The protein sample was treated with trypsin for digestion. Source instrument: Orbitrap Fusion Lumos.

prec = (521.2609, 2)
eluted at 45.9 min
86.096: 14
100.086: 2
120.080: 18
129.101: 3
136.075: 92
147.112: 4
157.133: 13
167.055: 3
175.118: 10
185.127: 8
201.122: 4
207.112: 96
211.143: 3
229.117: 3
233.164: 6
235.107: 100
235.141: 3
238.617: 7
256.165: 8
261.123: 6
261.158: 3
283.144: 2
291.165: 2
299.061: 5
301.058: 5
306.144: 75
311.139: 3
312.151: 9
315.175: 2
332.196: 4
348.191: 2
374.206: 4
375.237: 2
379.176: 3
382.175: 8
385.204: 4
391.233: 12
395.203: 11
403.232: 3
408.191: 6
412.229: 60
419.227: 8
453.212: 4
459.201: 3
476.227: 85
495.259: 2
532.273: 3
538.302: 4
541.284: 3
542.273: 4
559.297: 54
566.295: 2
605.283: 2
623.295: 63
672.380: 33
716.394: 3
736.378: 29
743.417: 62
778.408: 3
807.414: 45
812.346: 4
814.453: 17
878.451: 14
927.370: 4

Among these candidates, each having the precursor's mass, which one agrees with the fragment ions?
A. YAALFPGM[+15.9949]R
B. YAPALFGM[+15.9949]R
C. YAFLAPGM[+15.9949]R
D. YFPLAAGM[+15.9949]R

The answer is A. In terms of matched b and y ions, the counts are 13 for A, 5 for B, 10 for C and 5 for D.

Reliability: 0.95
Annotation:
86.096  imm(L/I)
120.080  imm(F)
136.075  imm(Y)
157.133  internal AL-CO
175.118  y(1)
185.127  internal AL
207.112  a(2)
233.164  internal LF-CO
235.107  b(2)
238.617  y(4)^2+
256.165  internal AAL
261.158  internal LF
306.144  b(3)
312.151  y(5)^2+
315.175  y(3)-CH4SO
332.196  internal ALF
379.176  y(3)
391.233  a(4)
403.232  internal AALF
412.229  y(4)-CH4SO
419.227  b(4)
459.201  y(4)-NH3
476.227  y(4)
538.302  a(5)
559.297  y(5)-CH4SO
566.295  b(5)
623.295  y(5)
672.380  y(6)-CH4SO
736.378  y(6)
743.417  y(7)-CH4SO
807.414  y(7)
814.453  y(8)-CH4SO
878.451  y(8)